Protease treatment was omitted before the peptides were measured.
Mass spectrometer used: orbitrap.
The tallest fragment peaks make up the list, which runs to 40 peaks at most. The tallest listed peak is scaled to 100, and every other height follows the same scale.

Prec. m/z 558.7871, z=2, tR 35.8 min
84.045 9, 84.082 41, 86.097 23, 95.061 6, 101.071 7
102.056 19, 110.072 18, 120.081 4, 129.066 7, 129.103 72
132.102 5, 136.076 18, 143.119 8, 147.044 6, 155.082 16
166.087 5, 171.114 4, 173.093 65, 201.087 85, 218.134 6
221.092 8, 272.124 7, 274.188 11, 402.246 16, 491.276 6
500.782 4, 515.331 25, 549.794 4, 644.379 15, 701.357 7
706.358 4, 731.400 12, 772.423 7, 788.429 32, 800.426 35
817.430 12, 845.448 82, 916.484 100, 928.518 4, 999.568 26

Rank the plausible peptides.
AEAGGSEIQRV
ID confidence: near certain

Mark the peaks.
916.484 y9
201.087 b2
845.448 y8
173.093 a2
788.429 y7
515.331 y4
86.097 Imm-L/I
102.056 Imm-E
402.246 y3
644.379 y5
731.400 y6
274.188 y2
84.045 Imm-E-H2O
272.124 b3
101.071 Imm-Q
129.066 int(AG)